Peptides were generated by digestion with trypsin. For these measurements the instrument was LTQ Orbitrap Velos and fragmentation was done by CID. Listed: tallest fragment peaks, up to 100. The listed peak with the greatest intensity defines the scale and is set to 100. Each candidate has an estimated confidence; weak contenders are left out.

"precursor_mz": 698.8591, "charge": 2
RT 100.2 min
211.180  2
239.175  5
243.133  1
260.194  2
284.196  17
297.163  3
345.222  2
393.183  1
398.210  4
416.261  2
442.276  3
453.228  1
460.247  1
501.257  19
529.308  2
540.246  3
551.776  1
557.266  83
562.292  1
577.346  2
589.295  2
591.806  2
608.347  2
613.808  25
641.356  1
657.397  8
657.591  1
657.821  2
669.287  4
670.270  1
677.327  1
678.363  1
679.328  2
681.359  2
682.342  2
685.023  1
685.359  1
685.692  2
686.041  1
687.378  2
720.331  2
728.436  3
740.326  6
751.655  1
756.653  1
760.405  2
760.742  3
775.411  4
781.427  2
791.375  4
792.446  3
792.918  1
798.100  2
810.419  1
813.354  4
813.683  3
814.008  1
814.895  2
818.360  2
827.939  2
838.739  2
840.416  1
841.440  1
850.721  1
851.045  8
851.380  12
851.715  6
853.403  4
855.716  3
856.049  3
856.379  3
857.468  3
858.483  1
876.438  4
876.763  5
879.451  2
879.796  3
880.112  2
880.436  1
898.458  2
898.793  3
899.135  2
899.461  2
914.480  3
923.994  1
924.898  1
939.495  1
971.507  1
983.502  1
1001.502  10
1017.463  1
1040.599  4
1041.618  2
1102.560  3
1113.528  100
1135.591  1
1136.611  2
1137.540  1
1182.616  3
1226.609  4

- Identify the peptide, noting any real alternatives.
  GIIPYIAEFMDK (99%)

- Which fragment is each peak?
  1113.528 -> y9, 557.266 -> y9(2+), 613.808 -> y10(2+), 284.196 -> b3, 657.397 -> b6, 740.326 -> y6, 669.287 -> y5, 1226.609 -> y10, 853.403 -> y7, 540.246 -> y4, 728.436 -> b7, 857.468 -> b8, 393.183 -> y3, 1135.591 -> b10